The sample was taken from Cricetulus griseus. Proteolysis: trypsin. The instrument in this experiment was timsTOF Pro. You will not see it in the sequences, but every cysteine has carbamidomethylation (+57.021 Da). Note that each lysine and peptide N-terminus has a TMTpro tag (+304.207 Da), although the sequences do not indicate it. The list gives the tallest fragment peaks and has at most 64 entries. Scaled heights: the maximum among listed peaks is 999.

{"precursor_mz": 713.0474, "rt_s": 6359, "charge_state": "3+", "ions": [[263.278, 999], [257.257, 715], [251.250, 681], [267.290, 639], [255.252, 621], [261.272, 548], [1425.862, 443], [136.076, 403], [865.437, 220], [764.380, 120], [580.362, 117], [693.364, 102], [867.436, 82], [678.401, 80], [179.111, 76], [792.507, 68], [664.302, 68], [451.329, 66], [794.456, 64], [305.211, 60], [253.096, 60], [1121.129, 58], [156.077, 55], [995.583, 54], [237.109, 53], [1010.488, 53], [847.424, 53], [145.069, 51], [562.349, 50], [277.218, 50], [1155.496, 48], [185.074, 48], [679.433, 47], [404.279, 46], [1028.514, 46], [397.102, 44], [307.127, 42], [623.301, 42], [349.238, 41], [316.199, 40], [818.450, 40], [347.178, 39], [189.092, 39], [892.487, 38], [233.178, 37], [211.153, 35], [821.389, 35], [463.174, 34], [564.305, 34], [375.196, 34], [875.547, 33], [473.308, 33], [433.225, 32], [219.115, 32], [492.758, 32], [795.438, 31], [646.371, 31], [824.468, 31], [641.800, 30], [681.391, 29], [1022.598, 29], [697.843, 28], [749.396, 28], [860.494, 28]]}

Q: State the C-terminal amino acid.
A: Residue: lysine (K).

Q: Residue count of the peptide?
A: Residues: 13.

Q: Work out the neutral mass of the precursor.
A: Neutral mass = 3 × (m/z − 1.00728) = 2136.120 Da.

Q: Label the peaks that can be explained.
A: 580.36 is y2, 679.43 is y3, 792.51 is y4, 867.44 is y12 2+, 404.28 is b1, 564.31 is b2, 693.36 is b3, 764.38 is b4, 865.44 is b5, 1028.51 is b6, 562.35 is y2-H2O, 875.55 is y5-H2O, 847.42 is b5-H2O, 1010.49 is b6-H2O, 136.08 is immonium Y, 305.21 is cleaved tag

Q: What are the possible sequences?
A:
1. VCEATYDTTLVEK (99%)

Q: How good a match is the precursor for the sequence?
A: Error -3.1 ppm vs. calculated m/z 713.0496.

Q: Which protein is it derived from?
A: protein-tyrosine-phosphatase (Ptp4a1, A0A8C2N686), residues 48 to 60 (other genes whose proteins hold it: 2).

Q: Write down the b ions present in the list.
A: b1, b2, b3, b4, b5 and b6.